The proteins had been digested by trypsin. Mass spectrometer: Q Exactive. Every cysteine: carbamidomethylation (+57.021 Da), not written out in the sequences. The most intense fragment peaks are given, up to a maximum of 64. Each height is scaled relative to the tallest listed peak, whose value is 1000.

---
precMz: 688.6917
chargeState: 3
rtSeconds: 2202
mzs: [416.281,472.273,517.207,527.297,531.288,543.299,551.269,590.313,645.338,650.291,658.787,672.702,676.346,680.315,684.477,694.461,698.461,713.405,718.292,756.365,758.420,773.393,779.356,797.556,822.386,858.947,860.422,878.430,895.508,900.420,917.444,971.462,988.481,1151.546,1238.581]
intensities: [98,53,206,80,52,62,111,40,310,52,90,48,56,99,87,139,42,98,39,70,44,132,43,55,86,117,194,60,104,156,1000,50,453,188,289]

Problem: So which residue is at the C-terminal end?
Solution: Residue: arginine (R).

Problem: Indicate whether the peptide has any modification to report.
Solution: No, nothing to report.

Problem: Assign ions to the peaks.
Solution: 917.444 [y8+], 988.481 [y9+], 645.338 [y5+], 1238.581 [y11+], 860.422 [y7+], 1151.546 [y10+], 900.420 [y8-NH3+], 773.393 [y6+], 895.508 [b10-H2O+], 713.405 [b8+], 756.365 [y6-NH3+], 543.299 [b6+], 676.346 [y12++], 531.288 [y4+], 971.462 [y9-NH3+]

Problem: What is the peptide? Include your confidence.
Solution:
* IGAIMGLGISYAGSQNDQIR, probability 0.99

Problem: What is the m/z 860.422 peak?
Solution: m/z 860.422 is labelled y7+, which refers to the last 7 residues (SQNDQIR), charge 1+.

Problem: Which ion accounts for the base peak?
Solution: m/z 917.444, ion y8+, the last 8 residues (GSQNDQIR), charge 1+.